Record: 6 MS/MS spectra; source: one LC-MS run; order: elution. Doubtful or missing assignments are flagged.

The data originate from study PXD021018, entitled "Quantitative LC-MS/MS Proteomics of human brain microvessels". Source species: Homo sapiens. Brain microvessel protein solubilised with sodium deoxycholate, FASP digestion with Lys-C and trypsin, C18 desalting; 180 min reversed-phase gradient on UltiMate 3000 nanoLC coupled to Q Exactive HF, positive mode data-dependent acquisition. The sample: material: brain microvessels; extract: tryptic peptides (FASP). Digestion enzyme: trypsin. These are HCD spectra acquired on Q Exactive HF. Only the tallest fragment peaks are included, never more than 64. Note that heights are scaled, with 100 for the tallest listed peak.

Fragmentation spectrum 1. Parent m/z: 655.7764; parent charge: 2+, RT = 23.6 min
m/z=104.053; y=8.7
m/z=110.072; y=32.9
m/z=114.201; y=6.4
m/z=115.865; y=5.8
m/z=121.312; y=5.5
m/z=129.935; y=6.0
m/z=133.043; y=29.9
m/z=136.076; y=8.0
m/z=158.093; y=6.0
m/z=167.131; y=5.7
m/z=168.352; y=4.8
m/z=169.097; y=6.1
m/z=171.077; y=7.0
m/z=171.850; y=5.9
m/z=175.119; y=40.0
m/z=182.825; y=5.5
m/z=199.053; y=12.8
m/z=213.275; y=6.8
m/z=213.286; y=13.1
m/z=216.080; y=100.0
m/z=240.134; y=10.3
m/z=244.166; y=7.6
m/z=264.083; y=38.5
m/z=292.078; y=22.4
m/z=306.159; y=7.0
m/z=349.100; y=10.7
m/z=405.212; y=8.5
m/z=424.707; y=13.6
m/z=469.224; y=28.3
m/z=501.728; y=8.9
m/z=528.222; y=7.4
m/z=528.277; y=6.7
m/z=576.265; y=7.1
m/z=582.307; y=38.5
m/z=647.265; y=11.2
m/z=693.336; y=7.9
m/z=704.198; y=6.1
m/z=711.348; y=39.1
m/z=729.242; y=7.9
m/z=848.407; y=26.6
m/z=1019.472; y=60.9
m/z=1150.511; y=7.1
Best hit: C[+57.0215]MGNHELYMR (confident, 99%)
PTMs: carbamidomethylation on C1 | Formula: C53H83N17O16S3 | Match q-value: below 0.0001 | Order not shown by the fragments: none
Fragment assignments:
m/z=104.053; y=8.7; annotation=imm(M)
m/z=110.072; y=32.9; annotation=imm(H)
m/z=114.201; y=6.4; annotation=?
m/z=115.865; y=5.8; annotation=?
m/z=121.312; y=5.5; annotation=?
m/z=129.935; y=6.0; annotation=?
m/z=133.043; y=29.9; annotation=a1
m/z=136.076; y=8.0; annotation=imm(Y)
m/z=158.093; y=6.0; annotation=y1-NH3
m/z=167.131; y=5.7; annotation=?
m/z=168.352; y=4.8; annotation=?
m/z=169.097; y=6.1; annotation=?
m/z=171.077; y=7.0; annotation=?
m/z=171.850; y=5.9; annotation=?
m/z=175.119; y=40.0; annotation=y1
m/z=182.825; y=5.5; annotation=?
m/z=199.053; y=12.8; annotation=?
m/z=213.275; y=6.8; annotation=?
m/z=213.286; y=13.1; annotation=?
m/z=216.080; y=100.0; annotation=?
m/z=240.134; y=10.3; annotation=?
m/z=244.166; y=7.6; annotation=?
m/z=264.083; y=38.5; annotation=a2
m/z=292.078; y=22.4; annotation=b2
m/z=306.159; y=7.0; annotation=y2
m/z=349.100; y=10.7; annotation=b3
m/z=405.212; y=8.5; annotation=?
m/z=424.707; y=13.6; annotation=y6++
m/z=469.224; y=28.3; annotation=y3
m/z=501.728; y=8.9; annotation=y8-NH3++
m/z=528.222; y=7.4; annotation=?
m/z=528.277; y=6.7; annotation=?
m/z=576.265; y=7.1; annotation=?
m/z=582.307; y=38.5; annotation=y4
m/z=647.265; y=11.2; annotation=prec-NH3++
m/z=693.336; y=7.9; annotation=y5-H2O
m/z=704.198; y=6.1; annotation=?
m/z=711.348; y=39.1; annotation=y5
m/z=729.242; y=7.9; annotation=b6
m/z=848.407; y=26.6; annotation=y6
m/z=1019.472; y=60.9; annotation=y8
m/z=1150.511; y=7.1; annotation=y9

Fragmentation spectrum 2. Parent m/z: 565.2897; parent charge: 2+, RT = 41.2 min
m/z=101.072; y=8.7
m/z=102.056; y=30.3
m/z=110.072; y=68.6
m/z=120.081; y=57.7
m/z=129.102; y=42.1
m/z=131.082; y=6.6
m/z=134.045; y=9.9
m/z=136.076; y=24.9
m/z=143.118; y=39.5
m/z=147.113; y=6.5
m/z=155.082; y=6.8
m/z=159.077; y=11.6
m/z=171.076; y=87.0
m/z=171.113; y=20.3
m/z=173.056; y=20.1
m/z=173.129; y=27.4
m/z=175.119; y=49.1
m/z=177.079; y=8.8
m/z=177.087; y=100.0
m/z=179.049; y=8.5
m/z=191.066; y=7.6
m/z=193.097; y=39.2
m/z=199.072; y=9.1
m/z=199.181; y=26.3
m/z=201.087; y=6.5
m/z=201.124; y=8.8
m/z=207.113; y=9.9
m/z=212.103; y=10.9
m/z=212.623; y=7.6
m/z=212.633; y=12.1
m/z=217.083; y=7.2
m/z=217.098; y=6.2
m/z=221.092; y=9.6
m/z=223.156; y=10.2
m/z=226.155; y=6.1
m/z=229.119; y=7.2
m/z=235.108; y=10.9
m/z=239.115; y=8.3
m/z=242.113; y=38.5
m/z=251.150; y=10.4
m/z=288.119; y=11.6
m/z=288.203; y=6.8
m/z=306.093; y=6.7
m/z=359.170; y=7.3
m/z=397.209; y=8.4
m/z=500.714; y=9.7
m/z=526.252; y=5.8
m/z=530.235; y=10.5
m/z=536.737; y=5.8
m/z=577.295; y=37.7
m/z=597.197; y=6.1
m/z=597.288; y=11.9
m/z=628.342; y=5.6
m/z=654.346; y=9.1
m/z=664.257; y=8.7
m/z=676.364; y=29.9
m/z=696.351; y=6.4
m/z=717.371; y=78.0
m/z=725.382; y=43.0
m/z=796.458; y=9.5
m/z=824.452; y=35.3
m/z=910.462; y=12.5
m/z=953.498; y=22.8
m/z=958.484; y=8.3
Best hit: KPGLEEAVESA (confident, 99%)
PTMs: none | Formula: C48H80N12O19 | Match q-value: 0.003 | Order not shown by the fragments: K1-P2, G3-E6, S10-A11
Fragment assignments:
m/z=101.072; y=8.7; annotation=?
m/z=102.056; y=30.3; annotation=imm(E)
m/z=110.072; y=68.6; annotation=?
m/z=120.081; y=57.7; annotation=?
m/z=129.102; y=42.1; annotation=?
m/z=131.082; y=6.6; annotation=?
m/z=134.045; y=9.9; annotation=?
m/z=136.076; y=24.9; annotation=?
m/z=143.118; y=39.5; annotation=?
m/z=147.113; y=6.5; annotation=?
m/z=155.082; y=6.8; annotation=?
m/z=159.077; y=11.6; annotation=y2-H2O
m/z=171.076; y=87.0; annotation=?
m/z=171.113; y=20.3; annotation=?
m/z=173.056; y=20.1; annotation=?
m/z=173.129; y=27.4; annotation=?
m/z=175.119; y=49.1; annotation=?
m/z=177.079; y=8.8; annotation=?
m/z=177.087; y=100.0; annotation=y2
m/z=179.049; y=8.5; annotation=?
m/z=191.066; y=7.6; annotation=?
m/z=193.097; y=39.2; annotation=?
m/z=199.072; y=9.1; annotation=?
m/z=199.181; y=26.3; annotation=?
m/z=201.087; y=6.5; annotation=?
m/z=201.124; y=8.8; annotation=?
m/z=207.113; y=9.9; annotation=?
m/z=212.103; y=10.9; annotation=?
m/z=212.623; y=7.6; annotation=?
m/z=212.633; y=12.1; annotation=?
m/z=217.083; y=7.2; annotation=?
m/z=217.098; y=6.2; annotation=?
m/z=221.092; y=9.6; annotation=?
m/z=223.156; y=10.2; annotation=?
m/z=226.155; y=6.1; annotation=b2
m/z=229.119; y=7.2; annotation=?
m/z=235.108; y=10.9; annotation=?
m/z=239.115; y=8.3; annotation=?
m/z=242.113; y=38.5; annotation=?
m/z=251.150; y=10.4; annotation=?
m/z=288.119; y=11.6; annotation=y3-H2O
m/z=288.203; y=6.8; annotation=?
m/z=306.093; y=6.7; annotation=?
m/z=359.170; y=7.3; annotation=?
m/z=397.209; y=8.4; annotation=?
m/z=500.714; y=9.7; annotation=?
m/z=526.252; y=5.8; annotation=?
m/z=530.235; y=10.5; annotation=?
m/z=536.737; y=5.8; annotation=?
m/z=577.295; y=37.7; annotation=?
m/z=597.197; y=6.1; annotation=?
m/z=597.288; y=11.9; annotation=?
m/z=628.342; y=5.6; annotation=?
m/z=654.346; y=9.1; annotation=b6
m/z=664.257; y=8.7; annotation=?
m/z=676.364; y=29.9; annotation=?
m/z=696.351; y=6.4; annotation=?
m/z=717.371; y=78.0; annotation=?
m/z=725.382; y=43.0; annotation=b7
m/z=796.458; y=9.5; annotation=a8
m/z=824.452; y=35.3; annotation=b8
m/z=910.462; y=12.5; annotation=?
m/z=953.498; y=22.8; annotation=b9
m/z=958.484; y=8.3; annotation=?

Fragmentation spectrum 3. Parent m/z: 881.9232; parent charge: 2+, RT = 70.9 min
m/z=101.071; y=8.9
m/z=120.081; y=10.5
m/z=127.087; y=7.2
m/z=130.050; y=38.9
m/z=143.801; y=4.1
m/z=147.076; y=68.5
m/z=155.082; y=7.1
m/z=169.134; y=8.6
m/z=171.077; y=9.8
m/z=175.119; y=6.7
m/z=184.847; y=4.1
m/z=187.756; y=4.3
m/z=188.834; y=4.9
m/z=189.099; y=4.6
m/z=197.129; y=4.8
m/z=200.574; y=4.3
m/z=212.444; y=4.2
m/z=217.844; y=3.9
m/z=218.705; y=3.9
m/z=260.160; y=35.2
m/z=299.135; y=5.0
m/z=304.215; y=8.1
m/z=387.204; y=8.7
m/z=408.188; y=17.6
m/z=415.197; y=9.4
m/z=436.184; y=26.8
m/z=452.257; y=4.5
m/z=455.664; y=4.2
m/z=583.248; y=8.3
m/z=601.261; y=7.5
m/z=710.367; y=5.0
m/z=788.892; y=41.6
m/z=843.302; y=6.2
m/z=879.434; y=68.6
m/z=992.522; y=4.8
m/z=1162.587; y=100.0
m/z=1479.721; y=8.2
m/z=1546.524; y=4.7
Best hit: EGPP[+15.9949]GFP[+15.9949]GLP[+15.9949]GPP[+15.9949]GPP[+15.9949]GR (unlikely, 25%)
Fragment assignments:
m/z=101.071; y=8.9; annotation=?
m/z=120.081; y=10.5; annotation=imm(F)
m/z=127.087; y=7.2; annotation=int(GP-CO)
m/z=130.050; y=38.9; annotation=?
m/z=143.801; y=4.1; annotation=?
m/z=147.076; y=68.5; annotation=?
m/z=155.082; y=7.1; annotation=int(GP)
m/z=169.134; y=8.6; annotation=?
m/z=171.077; y=9.8; annotation=int(P[+15.9949]G)
m/z=175.119; y=6.7; annotation=y1
m/z=184.847; y=4.1; annotation=?
m/z=187.756; y=4.3; annotation=?
m/z=188.834; y=4.9; annotation=?
m/z=189.099; y=4.6; annotation=?
m/z=197.129; y=4.8; annotation=?
m/z=200.574; y=4.3; annotation=?
m/z=212.444; y=4.2; annotation=?
m/z=217.844; y=3.9; annotation=?
m/z=218.705; y=3.9; annotation=?
m/z=260.160; y=35.2; annotation=?
m/z=299.135; y=5.0; annotation=?
m/z=304.215; y=8.1; annotation=?
m/z=387.204; y=8.7; annotation=?
m/z=408.188; y=17.6; annotation=?
m/z=415.197; y=9.4; annotation=int(PP[+15.9949]GF)
m/z=436.184; y=26.8; annotation=b5-H2O
m/z=452.257; y=4.5; annotation=?
m/z=455.664; y=4.2; annotation=?
m/z=583.248; y=8.3; annotation=b6-H2O
m/z=601.261; y=7.5; annotation=b6
m/z=710.367; y=5.0; annotation=?
m/z=788.892; y=41.6; annotation=y16++
m/z=843.302; y=6.2; annotation=?
m/z=879.434; y=68.6; annotation=y9
m/z=992.522; y=4.8; annotation=y10
m/z=1162.587; y=100.0; annotation=y12
m/z=1479.721; y=8.2; annotation=y15
m/z=1546.524; y=4.7; annotation=?

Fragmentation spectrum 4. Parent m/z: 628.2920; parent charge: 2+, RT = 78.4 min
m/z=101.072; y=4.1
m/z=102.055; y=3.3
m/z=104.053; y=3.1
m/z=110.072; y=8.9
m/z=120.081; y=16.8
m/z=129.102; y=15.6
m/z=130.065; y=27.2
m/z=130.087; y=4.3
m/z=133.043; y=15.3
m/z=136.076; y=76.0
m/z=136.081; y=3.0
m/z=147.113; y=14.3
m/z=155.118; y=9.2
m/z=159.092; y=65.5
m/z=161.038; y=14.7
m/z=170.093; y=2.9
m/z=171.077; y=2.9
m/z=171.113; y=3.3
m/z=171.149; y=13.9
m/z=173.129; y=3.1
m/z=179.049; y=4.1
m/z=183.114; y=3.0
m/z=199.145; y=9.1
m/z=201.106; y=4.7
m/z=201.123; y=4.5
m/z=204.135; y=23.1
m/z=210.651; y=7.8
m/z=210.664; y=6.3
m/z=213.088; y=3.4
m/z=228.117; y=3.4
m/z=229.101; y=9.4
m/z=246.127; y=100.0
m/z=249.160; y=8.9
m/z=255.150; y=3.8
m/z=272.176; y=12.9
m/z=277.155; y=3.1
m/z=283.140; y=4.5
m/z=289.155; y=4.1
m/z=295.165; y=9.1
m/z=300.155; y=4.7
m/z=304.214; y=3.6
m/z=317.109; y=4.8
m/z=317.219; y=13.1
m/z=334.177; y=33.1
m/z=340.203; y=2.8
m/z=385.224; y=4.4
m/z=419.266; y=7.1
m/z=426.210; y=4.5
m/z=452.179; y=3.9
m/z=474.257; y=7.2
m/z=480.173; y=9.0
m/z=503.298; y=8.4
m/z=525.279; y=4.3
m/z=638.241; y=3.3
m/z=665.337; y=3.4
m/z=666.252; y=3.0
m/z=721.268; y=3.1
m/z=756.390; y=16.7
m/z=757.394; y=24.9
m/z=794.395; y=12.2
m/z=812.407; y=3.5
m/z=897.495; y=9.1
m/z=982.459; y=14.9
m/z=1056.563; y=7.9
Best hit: C[+57.0215]ISDNYWLGK (likely, 75%)
Fragment assignments:
m/z=101.072; y=4.1; annotation=?
m/z=102.055; y=3.3; annotation=?
m/z=104.053; y=3.1; annotation=?
m/z=110.072; y=8.9; annotation=?
m/z=120.081; y=16.8; annotation=?
m/z=129.102; y=15.6; annotation=y1-H2O
m/z=130.065; y=27.2; annotation=?
m/z=130.087; y=4.3; annotation=y1-NH3
m/z=133.043; y=15.3; annotation=a1
m/z=136.076; y=76.0; annotation=imm(Y)
m/z=136.081; y=3.0; annotation=?
m/z=147.113; y=14.3; annotation=y1
m/z=155.118; y=9.2; annotation=?
m/z=159.092; y=65.5; annotation=imm(W)
m/z=161.038; y=14.7; annotation=?
m/z=170.093; y=2.9; annotation=?
m/z=171.077; y=2.9; annotation=?
m/z=171.113; y=3.3; annotation=int(LG)
m/z=171.149; y=13.9; annotation=?
m/z=173.129; y=3.1; annotation=int(IS-CO)
m/z=179.049; y=4.1; annotation=?
m/z=183.114; y=3.0; annotation=int(IS-H2O)
m/z=199.145; y=9.1; annotation=?
m/z=201.106; y=4.7; annotation=?
m/z=201.123; y=4.5; annotation=int(IS)
m/z=204.135; y=23.1; annotation=y2
m/z=210.651; y=7.8; annotation=?
m/z=210.664; y=6.3; annotation=?
m/z=213.088; y=3.4; annotation=?
m/z=228.117; y=3.4; annotation=?
m/z=229.101; y=9.4; annotation=?
m/z=246.127; y=100.0; annotation=a2
m/z=249.160; y=8.9; annotation=?
m/z=255.150; y=3.8; annotation=?
m/z=272.176; y=12.9; annotation=?
m/z=277.155; y=3.1; annotation=?
m/z=283.140; y=4.5; annotation=?
m/z=289.155; y=4.1; annotation=?
m/z=295.165; y=9.1; annotation=?
m/z=300.155; y=4.7; annotation=?
m/z=304.214; y=3.6; annotation=?
m/z=317.109; y=4.8; annotation=int(SDN)
m/z=317.219; y=13.1; annotation=y3
m/z=334.177; y=33.1; annotation=?
m/z=340.203; y=2.8; annotation=?
m/z=385.224; y=4.4; annotation=?
m/z=419.266; y=7.1; annotation=?
m/z=426.210; y=4.5; annotation=?
m/z=452.179; y=3.9; annotation=?
m/z=474.257; y=7.2; annotation=?
m/z=480.173; y=9.0; annotation=int(SDNY)
m/z=503.298; y=8.4; annotation=y4
m/z=525.279; y=4.3; annotation=?
m/z=638.241; y=3.3; annotation=?
m/z=665.337; y=3.4; annotation=?
m/z=666.252; y=3.0; annotation=?
m/z=721.268; y=3.1; annotation=?
m/z=756.390; y=16.7; annotation=?
m/z=757.394; y=24.9; annotation=?
m/z=794.395; y=12.2; annotation=?
m/z=812.407; y=3.5; annotation=?
m/z=897.495; y=9.1; annotation=?
m/z=982.459; y=14.9; annotation=y8
m/z=1056.563; y=7.9; annotation=?

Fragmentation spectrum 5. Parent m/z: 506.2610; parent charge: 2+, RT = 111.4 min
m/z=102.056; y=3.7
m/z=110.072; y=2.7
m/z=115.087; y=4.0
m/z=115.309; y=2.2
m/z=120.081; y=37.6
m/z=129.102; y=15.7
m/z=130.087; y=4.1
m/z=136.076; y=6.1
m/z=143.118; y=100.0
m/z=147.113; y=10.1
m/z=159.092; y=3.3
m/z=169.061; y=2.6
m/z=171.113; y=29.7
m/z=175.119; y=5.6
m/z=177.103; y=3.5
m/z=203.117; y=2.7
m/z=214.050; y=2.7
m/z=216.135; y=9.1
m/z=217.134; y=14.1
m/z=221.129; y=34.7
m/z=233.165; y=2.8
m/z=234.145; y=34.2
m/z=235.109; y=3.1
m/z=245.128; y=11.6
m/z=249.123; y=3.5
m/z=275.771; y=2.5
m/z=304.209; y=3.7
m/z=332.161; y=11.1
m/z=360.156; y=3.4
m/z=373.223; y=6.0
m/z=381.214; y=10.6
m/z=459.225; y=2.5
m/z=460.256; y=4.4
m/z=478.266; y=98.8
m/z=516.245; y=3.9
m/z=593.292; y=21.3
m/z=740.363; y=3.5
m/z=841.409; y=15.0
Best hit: GLTFDPFSK (confident, 99%)
PTMs: none | Formula: C48H70N10O14 | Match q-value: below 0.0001 | Order not shown by the fragments: G1-L2
Fragment assignments:
m/z=102.056; y=3.7; annotation=?
m/z=110.072; y=2.7; annotation=?
m/z=115.087; y=4.0; annotation=?
m/z=115.309; y=2.2; annotation=?
m/z=120.081; y=37.6; annotation=imm(F)
m/z=129.102; y=15.7; annotation=y1-H2O
m/z=130.087; y=4.1; annotation=y1-NH3
m/z=136.076; y=6.1; annotation=?
m/z=143.118; y=100.0; annotation=a2
m/z=147.113; y=10.1; annotation=y1
m/z=159.092; y=3.3; annotation=?
m/z=169.061; y=2.6; annotation=?
m/z=171.113; y=29.7; annotation=b2
m/z=175.119; y=5.6; annotation=?
m/z=177.103; y=3.5; annotation=?
m/z=203.117; y=2.7; annotation=?
m/z=214.050; y=2.7; annotation=?
m/z=216.135; y=9.1; annotation=y2-H2O
m/z=217.134; y=14.1; annotation=int(PF-CO)
m/z=221.129; y=34.7; annotation=int(TF-CO)
m/z=233.165; y=2.8; annotation=?
m/z=234.145; y=34.2; annotation=y2
m/z=235.109; y=3.1; annotation=int(FS)
m/z=245.128; y=11.6; annotation=int(PF)
m/z=249.123; y=3.5; annotation=int(TF)
m/z=275.771; y=2.5; annotation=?
m/z=304.209; y=3.7; annotation=?
m/z=332.161; y=11.1; annotation=int(PFS)
m/z=360.156; y=3.4; annotation=int(FDP)
m/z=373.223; y=6.0; annotation=?
m/z=381.214; y=10.6; annotation=y3
m/z=459.225; y=2.5; annotation=?
m/z=460.256; y=4.4; annotation=y4-H2O
m/z=478.266; y=98.8; annotation=y4
m/z=516.245; y=3.9; annotation=b5-H2O
m/z=593.292; y=21.3; annotation=y5
m/z=740.363; y=3.5; annotation=y6
m/z=841.409; y=15.0; annotation=y7

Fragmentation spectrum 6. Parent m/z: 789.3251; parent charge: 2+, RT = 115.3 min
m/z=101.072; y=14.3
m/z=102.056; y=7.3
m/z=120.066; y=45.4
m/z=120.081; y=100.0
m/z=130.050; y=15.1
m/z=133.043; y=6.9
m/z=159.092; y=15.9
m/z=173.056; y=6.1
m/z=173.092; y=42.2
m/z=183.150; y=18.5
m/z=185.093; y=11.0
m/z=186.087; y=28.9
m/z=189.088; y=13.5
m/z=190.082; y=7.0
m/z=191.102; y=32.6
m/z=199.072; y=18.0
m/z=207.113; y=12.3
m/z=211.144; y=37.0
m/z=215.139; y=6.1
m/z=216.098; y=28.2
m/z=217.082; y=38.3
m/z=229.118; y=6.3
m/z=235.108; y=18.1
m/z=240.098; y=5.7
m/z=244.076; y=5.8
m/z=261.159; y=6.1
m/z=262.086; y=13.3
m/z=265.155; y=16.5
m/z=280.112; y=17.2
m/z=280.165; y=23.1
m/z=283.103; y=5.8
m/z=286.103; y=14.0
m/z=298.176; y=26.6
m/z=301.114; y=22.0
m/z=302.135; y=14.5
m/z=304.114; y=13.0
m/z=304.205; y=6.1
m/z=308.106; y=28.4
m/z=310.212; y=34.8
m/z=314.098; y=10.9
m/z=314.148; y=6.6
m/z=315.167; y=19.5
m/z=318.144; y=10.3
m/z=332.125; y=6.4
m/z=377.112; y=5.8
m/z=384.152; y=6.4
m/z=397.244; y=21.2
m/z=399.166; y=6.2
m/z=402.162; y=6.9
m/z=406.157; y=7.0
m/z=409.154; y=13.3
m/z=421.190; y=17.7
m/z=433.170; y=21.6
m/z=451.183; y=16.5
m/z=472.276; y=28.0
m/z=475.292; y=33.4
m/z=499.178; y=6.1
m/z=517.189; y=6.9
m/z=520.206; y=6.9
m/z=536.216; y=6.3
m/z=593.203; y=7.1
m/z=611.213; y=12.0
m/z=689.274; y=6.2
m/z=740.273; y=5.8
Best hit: FSDTC[+57.0215]FLDTDGQAT (probable, 90%)
PTMs: carbamidomethylation on C5 | Formula: C66H96N16O27S | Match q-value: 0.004 | Order not shown by the fragments: F1-S2, D3-T4, F6-Q12
Fragment assignments:
m/z=101.072; y=14.3; annotation=imm(Q)
m/z=102.056; y=7.3; annotation=y1-H2O
m/z=120.066; y=45.4; annotation=y1
m/z=120.081; y=100.0; annotation=imm(F)
m/z=130.050; y=15.1; annotation=?
m/z=133.043; y=6.9; annotation=imm(C(cam))
m/z=159.092; y=15.9; annotation=?
m/z=173.056; y=6.1; annotation=?
m/z=173.092; y=42.2; annotation=y2-H2O
m/z=183.150; y=18.5; annotation=?
m/z=185.093; y=11.0; annotation=?
m/z=186.087; y=28.9; annotation=?
m/z=189.088; y=13.5; annotation=?
m/z=190.082; y=7.0; annotation=?
m/z=191.102; y=32.6; annotation=y2
m/z=199.072; y=18.0; annotation=?
m/z=207.113; y=12.3; annotation=a2
m/z=211.144; y=37.0; annotation=?
m/z=215.139; y=6.1; annotation=?
m/z=216.098; y=28.2; annotation=?
m/z=217.082; y=38.3; annotation=?
m/z=229.118; y=6.3; annotation=?
m/z=235.108; y=18.1; annotation=b2
m/z=240.098; y=5.7; annotation=?
m/z=244.076; y=5.8; annotation=?
m/z=261.159; y=6.1; annotation=?
m/z=262.086; y=13.3; annotation=?
m/z=265.155; y=16.5; annotation=?
m/z=280.112; y=17.2; annotation=?
m/z=280.165; y=23.1; annotation=?
m/z=283.103; y=5.8; annotation=?
m/z=286.103; y=14.0; annotation=int(SDT-H2O)
m/z=298.176; y=26.6; annotation=?
m/z=301.114; y=22.0; annotation=int(DGQ)
m/z=302.135; y=14.5; annotation=y3-NH3
m/z=304.114; y=13.0; annotation=int(SDT)
m/z=304.205; y=6.1; annotation=?
m/z=308.106; y=28.4; annotation=?
m/z=310.212; y=34.8; annotation=?
m/z=314.098; y=10.9; annotation=?
m/z=314.148; y=6.6; annotation=?
m/z=315.167; y=19.5; annotation=?
m/z=318.144; y=10.3; annotation=?
m/z=332.125; y=6.4; annotation=b3-H2O
m/z=377.112; y=5.8; annotation=int(DTC[+57.0215])
m/z=384.152; y=6.4; annotation=?
m/z=397.244; y=21.2; annotation=?
m/z=399.166; y=6.2; annotation=?
m/z=402.162; y=6.9; annotation=int(TDGQ)
m/z=406.157; y=7.0; annotation=?
m/z=409.154; y=13.3; annotation=int(TC[+57.0215]F)
m/z=421.190; y=17.7; annotation=int(C[+57.0215]FL)
m/z=433.170; y=21.6; annotation=b4-H2O
m/z=451.183; y=16.5; annotation=b4
m/z=472.276; y=28.0; annotation=?
m/z=475.292; y=33.4; annotation=?
m/z=499.178; y=6.1; annotation=?
m/z=517.189; y=6.9; annotation=?
m/z=520.206; y=6.9; annotation=?
m/z=536.216; y=6.3; annotation=int(C[+57.0215]FLD)
m/z=593.203; y=7.1; annotation=b5-H2O
m/z=611.213; y=12.0; annotation=b5
m/z=689.274; y=6.2; annotation=y7-H2O
m/z=740.273; y=5.8; annotation=b6-H2O